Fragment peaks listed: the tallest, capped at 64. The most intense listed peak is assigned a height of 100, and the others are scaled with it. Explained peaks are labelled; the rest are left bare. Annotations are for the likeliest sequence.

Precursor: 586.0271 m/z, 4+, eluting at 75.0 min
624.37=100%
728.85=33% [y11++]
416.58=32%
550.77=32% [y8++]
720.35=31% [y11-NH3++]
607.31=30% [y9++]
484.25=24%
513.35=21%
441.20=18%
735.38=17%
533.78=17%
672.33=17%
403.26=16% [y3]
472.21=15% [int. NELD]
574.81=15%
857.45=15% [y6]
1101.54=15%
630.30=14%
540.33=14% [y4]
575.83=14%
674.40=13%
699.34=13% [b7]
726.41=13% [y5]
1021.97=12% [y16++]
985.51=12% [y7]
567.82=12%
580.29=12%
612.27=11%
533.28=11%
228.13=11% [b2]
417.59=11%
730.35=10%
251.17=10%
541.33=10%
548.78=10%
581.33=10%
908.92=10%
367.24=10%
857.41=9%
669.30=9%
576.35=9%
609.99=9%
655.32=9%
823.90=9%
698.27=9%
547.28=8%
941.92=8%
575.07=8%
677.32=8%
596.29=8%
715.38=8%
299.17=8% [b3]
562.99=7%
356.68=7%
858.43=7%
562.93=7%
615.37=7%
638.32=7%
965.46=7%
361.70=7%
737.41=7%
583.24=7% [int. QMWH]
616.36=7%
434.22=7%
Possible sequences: {"LNALDDGWNELDQMWHQKK": "90%"}
Monoisotopic mass: 2340.0957 Da; Precursor error: -7.0 ppm; Intensity explained: 29%; Bonds covered: 11 of 18; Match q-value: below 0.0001; Order taken from the database: L1-N2, L4-G7, N9-E10, Q17-K19

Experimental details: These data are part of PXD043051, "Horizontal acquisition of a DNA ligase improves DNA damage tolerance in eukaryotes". The sample was obtained from Adineta vaga. Sample conditions: material: whole animal soluble protein extract. The sample was digested using trypsin. Instrument: timsTOF Pro.